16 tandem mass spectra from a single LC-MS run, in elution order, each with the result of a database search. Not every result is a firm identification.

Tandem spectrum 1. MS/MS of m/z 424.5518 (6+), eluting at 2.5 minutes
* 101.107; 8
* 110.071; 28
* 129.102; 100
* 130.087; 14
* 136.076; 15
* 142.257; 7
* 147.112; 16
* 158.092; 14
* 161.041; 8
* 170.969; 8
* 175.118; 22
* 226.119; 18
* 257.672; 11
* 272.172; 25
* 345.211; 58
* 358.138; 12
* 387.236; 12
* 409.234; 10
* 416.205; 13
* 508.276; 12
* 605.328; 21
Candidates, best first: unidentified
Observed mass: 2541.267 Da

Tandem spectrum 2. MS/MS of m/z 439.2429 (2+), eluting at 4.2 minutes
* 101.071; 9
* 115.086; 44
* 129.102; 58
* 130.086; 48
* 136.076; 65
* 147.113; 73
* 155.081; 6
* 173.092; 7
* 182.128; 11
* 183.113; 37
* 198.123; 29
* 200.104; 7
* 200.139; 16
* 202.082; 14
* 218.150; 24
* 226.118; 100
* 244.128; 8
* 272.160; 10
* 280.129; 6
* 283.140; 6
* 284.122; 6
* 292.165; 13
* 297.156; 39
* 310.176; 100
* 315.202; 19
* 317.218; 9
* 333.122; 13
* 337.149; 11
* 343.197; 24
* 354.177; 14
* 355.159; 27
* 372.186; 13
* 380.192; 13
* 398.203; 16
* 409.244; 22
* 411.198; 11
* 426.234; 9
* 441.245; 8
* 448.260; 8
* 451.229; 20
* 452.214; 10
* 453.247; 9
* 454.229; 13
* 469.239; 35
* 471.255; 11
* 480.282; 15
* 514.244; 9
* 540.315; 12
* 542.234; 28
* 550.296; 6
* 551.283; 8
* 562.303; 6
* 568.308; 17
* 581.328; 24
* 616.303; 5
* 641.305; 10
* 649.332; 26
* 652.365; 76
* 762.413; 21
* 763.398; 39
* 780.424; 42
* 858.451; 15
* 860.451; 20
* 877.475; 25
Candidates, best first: unknown
Observed mass: 876.471 Da

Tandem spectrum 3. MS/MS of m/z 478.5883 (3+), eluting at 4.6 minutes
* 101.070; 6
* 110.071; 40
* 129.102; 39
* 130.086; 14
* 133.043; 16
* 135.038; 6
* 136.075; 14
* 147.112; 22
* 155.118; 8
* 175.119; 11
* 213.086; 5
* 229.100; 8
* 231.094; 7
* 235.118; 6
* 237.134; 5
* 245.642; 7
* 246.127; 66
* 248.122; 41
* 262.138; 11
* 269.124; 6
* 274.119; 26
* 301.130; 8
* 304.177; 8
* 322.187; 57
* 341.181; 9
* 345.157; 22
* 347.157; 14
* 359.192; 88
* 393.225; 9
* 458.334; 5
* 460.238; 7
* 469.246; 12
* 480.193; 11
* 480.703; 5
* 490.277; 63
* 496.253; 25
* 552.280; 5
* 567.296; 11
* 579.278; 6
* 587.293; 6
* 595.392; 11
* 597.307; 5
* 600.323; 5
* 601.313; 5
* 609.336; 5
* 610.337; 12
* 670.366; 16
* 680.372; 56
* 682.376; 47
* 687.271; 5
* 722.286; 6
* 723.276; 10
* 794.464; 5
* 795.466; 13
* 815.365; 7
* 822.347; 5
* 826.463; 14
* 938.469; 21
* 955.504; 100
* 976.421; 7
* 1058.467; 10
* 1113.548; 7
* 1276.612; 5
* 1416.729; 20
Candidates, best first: no peptide assigned
Observed mass: 1432.743 Da

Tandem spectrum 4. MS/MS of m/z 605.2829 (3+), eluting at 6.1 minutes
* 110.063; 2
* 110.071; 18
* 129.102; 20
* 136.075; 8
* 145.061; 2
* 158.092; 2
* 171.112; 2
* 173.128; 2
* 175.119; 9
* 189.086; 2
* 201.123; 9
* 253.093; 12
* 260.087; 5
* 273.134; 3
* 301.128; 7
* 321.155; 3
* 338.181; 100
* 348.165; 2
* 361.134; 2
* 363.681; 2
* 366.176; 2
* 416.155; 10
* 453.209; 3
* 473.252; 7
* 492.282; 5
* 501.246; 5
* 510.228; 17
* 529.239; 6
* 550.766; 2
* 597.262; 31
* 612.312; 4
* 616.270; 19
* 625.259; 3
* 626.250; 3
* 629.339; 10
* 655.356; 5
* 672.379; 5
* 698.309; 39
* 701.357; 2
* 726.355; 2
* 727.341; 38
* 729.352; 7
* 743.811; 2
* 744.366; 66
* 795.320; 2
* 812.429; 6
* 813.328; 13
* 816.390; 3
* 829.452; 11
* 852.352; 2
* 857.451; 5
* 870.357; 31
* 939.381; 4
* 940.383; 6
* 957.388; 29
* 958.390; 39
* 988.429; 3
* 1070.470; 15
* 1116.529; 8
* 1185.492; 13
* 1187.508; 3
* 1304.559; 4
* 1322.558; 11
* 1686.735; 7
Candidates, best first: unknown
Observed mass: 1812.827 Da

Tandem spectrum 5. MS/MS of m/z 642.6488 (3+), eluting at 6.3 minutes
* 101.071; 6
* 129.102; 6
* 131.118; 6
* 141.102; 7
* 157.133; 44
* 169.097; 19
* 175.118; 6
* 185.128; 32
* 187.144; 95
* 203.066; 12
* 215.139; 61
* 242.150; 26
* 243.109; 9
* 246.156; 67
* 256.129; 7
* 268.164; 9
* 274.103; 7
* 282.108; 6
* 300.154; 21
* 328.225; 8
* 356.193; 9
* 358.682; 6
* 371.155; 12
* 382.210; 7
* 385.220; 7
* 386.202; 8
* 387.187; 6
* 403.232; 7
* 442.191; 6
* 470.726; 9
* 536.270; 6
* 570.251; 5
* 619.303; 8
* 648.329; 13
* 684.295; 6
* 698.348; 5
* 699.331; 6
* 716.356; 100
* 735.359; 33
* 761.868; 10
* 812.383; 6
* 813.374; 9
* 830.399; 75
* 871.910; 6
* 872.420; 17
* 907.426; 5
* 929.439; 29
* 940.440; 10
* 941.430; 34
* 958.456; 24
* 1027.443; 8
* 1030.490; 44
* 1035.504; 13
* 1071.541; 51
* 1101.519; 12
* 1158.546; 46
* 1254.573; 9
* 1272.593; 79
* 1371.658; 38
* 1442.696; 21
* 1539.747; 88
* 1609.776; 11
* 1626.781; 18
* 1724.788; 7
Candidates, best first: none found
Observed mass: 1924.925 Da

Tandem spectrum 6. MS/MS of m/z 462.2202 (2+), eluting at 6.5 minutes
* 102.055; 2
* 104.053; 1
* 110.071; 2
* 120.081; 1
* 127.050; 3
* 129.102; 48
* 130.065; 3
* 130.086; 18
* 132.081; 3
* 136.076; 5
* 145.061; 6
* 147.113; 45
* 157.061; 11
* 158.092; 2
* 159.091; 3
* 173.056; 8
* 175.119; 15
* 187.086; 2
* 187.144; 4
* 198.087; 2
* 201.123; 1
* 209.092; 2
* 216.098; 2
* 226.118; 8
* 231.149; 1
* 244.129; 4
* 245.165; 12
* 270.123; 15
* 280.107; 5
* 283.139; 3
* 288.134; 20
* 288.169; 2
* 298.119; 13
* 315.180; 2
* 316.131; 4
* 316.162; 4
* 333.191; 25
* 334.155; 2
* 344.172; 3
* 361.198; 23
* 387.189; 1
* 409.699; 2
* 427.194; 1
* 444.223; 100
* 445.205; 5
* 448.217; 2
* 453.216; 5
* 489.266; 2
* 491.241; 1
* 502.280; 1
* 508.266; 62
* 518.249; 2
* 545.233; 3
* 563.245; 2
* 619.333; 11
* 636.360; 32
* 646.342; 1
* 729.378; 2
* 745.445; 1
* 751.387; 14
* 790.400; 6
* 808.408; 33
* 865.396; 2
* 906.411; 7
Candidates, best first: {"DGDKFWR": "probable"}
Formula: C42H58N12O12 | Monoisotopic mass: 922.4297 Da | Intensity explained: 37% | Backbone bonds with an ion: 6 of 6 | Observed mass: 922.426 Da
Fragment matches:
m/z 120.081: immonium F
m/z 145.061: a2
m/z 158.092: y1-NH3
m/z 159.091: immonium W
m/z 173.056: b2
m/z 175.119: y1
m/z 344.172: y2-NH3
m/z 361.198: y2
m/z 448.217: int. GDKF
m/z 453.216: precursor-H2O++
m/z 491.241: y3-NH3
m/z 508.266: y3
m/z 545.233: b5-H2O
m/z 563.245: b5
m/z 619.333: y4-NH3
m/z 636.360: y4
m/z 751.387: y5
m/z 790.400: y6-H2O
m/z 808.408: y6

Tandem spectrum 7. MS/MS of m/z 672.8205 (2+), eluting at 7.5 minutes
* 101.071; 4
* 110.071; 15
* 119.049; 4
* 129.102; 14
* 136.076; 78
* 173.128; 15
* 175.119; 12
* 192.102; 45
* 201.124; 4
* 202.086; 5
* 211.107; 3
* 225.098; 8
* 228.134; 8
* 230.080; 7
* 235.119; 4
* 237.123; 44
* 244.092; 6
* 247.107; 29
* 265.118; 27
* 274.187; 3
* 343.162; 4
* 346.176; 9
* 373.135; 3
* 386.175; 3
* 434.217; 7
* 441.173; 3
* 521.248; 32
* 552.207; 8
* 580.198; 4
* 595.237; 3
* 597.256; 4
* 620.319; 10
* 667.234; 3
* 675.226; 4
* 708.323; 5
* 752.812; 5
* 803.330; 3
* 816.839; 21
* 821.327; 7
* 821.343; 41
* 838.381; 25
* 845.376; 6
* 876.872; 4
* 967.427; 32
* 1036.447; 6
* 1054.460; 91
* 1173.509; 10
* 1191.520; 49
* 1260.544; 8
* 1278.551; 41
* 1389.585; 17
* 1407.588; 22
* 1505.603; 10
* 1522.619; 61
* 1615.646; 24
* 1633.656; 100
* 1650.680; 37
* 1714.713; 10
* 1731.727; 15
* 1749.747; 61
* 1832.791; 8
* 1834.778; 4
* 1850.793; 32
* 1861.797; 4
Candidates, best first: not identified
Observed mass: 1343.626 Da

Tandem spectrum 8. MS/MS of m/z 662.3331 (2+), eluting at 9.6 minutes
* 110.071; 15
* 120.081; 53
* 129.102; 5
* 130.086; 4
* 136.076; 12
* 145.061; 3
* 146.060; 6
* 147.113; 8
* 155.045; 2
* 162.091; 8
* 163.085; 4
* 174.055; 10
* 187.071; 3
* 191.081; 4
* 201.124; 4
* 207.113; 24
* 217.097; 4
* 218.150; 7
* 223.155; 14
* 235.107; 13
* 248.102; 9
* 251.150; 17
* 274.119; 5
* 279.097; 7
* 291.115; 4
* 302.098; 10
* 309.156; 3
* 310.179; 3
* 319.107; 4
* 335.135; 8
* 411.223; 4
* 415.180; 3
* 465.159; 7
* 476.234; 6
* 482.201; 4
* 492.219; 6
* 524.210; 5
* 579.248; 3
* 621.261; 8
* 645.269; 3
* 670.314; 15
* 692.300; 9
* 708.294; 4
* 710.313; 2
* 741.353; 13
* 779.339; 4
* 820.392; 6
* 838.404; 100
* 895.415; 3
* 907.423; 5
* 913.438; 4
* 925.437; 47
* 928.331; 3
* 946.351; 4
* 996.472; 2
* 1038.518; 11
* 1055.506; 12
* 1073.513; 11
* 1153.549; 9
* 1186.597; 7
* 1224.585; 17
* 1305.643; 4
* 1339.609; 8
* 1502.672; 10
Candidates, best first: no confident match
Observed mass: 1322.652 Da

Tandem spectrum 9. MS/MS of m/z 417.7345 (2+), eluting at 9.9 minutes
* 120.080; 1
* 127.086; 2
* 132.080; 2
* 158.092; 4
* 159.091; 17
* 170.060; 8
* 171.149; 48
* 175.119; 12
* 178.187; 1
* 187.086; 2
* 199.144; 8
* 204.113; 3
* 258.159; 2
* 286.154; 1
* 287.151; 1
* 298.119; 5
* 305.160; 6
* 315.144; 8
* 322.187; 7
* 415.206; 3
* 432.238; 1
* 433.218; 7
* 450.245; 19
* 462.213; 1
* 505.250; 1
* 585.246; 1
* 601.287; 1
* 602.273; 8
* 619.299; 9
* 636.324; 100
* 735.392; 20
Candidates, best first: unidentified
Observed mass: 833.454 Da

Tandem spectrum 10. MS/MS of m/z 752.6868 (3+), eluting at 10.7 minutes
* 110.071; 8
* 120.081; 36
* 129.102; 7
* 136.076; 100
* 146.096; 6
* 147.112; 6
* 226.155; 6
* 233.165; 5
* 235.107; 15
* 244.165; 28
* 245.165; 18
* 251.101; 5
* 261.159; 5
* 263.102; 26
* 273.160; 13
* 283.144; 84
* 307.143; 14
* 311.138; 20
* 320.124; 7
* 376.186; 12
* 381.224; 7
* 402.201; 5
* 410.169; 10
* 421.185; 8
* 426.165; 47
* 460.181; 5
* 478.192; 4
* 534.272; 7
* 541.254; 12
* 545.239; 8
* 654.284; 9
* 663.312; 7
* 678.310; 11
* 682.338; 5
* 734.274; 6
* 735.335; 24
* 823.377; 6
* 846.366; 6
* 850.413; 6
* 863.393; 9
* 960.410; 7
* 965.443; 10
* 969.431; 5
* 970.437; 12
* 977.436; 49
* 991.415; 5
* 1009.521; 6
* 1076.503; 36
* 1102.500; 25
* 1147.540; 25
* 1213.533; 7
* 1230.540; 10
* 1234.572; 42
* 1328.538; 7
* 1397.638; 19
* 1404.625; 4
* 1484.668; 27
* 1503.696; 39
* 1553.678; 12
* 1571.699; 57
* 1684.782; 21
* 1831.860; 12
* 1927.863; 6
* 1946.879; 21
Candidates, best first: {"TSQNSELNNMQDLVEDYKK": "possible"}
Observed mass: 2255.039 Da
Fragment matches:
m/z 129.102: y1-H2O
m/z 136.076: immonium Y
m/z 147.112: y1
m/z 682.338: y5
m/z 970.437: b9-H2O
m/z 1009.521: y8
Looks chimeric with: YFDFLSSYSAVNQGHC(cam)HPK (3+), giving y2 244.165, b2 311.138, y3 381.224, b3 426.165, y4 541.254, y5 678.310, y6 735.335, y7 863.393, y8 977.436, y9 1076.503, y10 1147.540, y11 1234.572, y12 1397.638, y13 1484.668, y14 1571.699, y15 1684.782, y16 1831.860, y17 1946.879

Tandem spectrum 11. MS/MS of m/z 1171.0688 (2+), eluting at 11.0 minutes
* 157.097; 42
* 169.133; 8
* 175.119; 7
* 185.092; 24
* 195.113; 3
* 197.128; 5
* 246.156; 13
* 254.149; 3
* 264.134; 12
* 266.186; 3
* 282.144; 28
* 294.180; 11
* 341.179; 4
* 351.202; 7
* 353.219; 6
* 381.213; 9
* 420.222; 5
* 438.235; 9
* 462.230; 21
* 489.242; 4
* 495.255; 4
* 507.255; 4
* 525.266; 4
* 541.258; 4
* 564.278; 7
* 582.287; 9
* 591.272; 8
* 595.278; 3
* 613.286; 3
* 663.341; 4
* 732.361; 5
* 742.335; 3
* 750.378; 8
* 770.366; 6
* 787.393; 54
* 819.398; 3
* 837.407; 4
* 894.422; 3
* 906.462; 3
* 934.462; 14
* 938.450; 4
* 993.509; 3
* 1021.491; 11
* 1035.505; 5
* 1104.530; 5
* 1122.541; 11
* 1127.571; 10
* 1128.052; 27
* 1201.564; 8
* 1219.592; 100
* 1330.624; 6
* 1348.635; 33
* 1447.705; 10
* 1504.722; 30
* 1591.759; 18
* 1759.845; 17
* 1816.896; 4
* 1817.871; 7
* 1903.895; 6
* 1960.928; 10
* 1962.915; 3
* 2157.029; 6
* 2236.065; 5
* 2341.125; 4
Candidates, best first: not identified
Observed mass: 2340.123 Da

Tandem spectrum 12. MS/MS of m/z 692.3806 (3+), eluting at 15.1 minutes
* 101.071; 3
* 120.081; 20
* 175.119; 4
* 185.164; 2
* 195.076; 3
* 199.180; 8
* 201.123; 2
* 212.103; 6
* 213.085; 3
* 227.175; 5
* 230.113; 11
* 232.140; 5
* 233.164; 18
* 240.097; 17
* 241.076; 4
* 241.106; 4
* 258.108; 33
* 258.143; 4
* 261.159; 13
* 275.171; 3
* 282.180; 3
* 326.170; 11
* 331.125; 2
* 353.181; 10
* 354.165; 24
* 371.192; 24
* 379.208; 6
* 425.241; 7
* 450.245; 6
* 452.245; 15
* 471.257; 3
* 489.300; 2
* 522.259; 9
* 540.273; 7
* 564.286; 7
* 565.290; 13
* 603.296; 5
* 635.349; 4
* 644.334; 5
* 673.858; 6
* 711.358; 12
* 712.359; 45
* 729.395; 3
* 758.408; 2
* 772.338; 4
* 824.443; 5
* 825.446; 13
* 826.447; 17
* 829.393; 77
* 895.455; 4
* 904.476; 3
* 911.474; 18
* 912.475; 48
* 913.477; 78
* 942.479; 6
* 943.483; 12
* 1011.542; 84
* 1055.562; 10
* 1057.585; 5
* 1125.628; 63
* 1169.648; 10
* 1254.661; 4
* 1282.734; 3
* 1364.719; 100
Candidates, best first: unknown
Observed mass: 2074.120 Da
Part of the spectrum fits: QEIVSLFNAFGR (2+), giving y1 175.119, y2 232.140, b2 258.108, b3 371.192, y3 379.208, y4 450.245, y5 564.286, y6 711.358, y7 824.443, y8 911.474

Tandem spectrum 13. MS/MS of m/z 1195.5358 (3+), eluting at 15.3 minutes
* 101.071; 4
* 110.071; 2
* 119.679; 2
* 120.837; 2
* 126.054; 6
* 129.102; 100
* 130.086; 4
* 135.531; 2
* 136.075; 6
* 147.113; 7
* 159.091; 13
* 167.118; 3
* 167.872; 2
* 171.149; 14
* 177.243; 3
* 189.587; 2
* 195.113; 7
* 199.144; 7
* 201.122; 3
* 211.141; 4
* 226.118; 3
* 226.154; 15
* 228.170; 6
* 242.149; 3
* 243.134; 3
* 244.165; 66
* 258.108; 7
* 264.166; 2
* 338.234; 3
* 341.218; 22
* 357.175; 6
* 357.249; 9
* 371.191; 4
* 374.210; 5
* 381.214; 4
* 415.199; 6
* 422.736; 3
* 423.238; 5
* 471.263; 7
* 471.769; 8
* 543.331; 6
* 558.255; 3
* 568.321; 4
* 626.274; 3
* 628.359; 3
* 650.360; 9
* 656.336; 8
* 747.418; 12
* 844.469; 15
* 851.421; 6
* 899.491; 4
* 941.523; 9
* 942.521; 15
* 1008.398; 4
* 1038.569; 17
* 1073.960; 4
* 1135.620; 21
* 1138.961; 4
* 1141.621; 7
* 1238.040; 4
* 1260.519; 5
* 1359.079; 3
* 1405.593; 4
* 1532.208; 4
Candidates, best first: no confident match
Observed mass: 3583.586 Da

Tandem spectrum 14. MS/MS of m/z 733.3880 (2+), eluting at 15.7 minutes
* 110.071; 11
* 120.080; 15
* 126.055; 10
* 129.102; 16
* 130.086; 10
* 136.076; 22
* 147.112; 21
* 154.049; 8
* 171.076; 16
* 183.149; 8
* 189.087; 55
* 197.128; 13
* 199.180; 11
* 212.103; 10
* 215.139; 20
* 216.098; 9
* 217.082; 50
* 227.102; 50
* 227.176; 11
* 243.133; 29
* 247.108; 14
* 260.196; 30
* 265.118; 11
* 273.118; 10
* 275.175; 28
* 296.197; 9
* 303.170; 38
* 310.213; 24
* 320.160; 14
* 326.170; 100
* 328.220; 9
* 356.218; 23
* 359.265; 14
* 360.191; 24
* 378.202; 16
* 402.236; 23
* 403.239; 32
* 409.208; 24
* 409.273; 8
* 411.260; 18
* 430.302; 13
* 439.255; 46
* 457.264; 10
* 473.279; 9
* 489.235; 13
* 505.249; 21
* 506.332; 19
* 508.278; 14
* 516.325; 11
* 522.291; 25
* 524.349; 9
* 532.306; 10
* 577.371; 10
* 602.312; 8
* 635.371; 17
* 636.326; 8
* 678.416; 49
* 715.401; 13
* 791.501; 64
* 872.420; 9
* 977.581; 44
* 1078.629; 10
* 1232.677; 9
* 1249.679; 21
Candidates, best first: no reliable match
Observed mass: 1464.761 Da

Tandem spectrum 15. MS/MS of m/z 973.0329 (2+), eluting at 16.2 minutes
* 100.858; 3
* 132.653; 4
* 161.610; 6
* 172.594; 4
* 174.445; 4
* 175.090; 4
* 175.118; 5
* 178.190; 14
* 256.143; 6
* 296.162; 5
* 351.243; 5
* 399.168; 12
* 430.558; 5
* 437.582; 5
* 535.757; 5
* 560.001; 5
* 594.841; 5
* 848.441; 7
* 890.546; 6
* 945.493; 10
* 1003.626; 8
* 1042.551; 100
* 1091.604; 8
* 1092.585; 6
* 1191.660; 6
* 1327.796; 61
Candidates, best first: unknown
Observed mass: 1944.051 Da

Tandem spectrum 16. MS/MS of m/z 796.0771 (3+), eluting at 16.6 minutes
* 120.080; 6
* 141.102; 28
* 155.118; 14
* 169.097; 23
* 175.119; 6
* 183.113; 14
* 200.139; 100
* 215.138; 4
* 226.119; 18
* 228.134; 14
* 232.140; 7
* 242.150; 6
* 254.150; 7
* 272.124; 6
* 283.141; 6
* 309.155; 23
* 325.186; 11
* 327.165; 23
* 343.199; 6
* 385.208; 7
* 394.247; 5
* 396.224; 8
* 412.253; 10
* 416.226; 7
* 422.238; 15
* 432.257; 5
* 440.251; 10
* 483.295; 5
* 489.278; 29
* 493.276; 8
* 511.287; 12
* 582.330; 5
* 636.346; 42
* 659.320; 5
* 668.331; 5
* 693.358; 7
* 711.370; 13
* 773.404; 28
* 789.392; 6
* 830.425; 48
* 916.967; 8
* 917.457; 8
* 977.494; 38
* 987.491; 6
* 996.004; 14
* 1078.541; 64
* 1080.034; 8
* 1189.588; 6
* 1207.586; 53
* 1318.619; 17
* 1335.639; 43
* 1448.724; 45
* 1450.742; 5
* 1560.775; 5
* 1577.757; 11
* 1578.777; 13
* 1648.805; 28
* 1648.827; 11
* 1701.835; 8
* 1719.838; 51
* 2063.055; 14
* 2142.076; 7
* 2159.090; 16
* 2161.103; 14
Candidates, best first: not identified
Observed mass: 2385.209 Da

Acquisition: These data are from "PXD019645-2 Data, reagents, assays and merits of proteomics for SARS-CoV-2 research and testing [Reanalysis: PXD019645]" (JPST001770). The peptides come from proteins digested with trypsin. Recorded on Orbitrap Fusion Lumos.